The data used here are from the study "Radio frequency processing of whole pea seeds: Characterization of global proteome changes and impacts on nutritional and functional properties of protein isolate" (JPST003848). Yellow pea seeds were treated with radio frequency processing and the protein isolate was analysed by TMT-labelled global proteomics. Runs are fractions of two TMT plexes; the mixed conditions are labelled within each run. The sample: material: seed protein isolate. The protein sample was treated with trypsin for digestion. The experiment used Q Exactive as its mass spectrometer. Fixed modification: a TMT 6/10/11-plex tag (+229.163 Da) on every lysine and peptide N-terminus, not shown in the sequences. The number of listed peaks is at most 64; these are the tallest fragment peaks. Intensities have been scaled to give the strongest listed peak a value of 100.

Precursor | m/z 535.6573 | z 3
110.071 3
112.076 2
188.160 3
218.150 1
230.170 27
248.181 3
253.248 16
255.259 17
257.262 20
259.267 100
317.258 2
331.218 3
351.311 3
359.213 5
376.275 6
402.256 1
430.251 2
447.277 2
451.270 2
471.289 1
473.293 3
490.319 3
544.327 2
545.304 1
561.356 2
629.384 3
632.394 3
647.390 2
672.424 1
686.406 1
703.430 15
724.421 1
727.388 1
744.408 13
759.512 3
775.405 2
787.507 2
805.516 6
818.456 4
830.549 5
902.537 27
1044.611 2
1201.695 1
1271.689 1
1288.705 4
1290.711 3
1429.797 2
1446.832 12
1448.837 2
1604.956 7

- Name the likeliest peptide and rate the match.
  1. EAKDAAANK: very high

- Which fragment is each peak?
  230.170 = cleaved tag, 331.218 = a1, 359.213 = b1, 376.275 = y1, 402.256 = a2, 430.251 = b2, 473.293 = y2-NH3, 490.319 = y2, 544.327 = y3-NH3, 561.356 = y3, 632.394 = y4, 686.406 = y5-NH3, 703.430 = y5, 759.512 = a3, 787.507 = b3, 818.456 = y6, 902.537 = b4, 1044.611 = b6, 1604.956 = p